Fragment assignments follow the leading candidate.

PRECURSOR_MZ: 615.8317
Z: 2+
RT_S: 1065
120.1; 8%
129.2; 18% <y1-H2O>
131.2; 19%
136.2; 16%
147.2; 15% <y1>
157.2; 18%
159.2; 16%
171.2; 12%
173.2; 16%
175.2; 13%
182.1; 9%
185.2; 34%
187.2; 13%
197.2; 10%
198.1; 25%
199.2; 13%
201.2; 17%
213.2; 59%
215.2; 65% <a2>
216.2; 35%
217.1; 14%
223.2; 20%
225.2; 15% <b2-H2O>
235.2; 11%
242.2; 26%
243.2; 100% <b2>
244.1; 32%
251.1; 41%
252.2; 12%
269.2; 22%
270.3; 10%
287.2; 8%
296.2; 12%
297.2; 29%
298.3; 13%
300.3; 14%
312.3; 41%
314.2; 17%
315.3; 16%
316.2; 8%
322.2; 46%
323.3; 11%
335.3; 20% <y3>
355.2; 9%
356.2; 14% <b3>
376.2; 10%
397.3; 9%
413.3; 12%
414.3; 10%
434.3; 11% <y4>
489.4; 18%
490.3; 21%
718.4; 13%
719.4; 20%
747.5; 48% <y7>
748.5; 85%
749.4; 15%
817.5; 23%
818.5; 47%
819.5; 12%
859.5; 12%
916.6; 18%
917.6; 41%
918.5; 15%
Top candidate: IELQPSEVSTK (firm, 98%)
Modifications: none
Molecular formula: C53H91N13O20
Monoisotopic mass: 1229.6503 Da
Precursor mass error: -1.2 ppm
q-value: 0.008
Protein match: Enolase-phosphatase E1 (LOC411809, A0A7M7L4F2)
Position in protein: 364-374
Taxon: Apis mellifera
Residues whose order the peaks leave open: I1-E2, P5-E7, S9-T10

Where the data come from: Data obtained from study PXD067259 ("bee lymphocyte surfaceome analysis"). Species: Apis mellifera. The study maps the cell surface proteome (surfaceome) of honey bee hemocytes to catalogue proteins that mediate immune cell interactions. Hemocytes were shaved with trypsin to release surface peptides, which were analysed by shotgun proteomics alongside transcriptomics. Sample details: material: hemocytes; extract: cell-surface tryptic shaving peptides. Digestion was done with trypsin. These are HCD spectra acquired on Orbitrap Exploris 240. Fragments were measured at unit resolution, so match them within 0.5 m/z.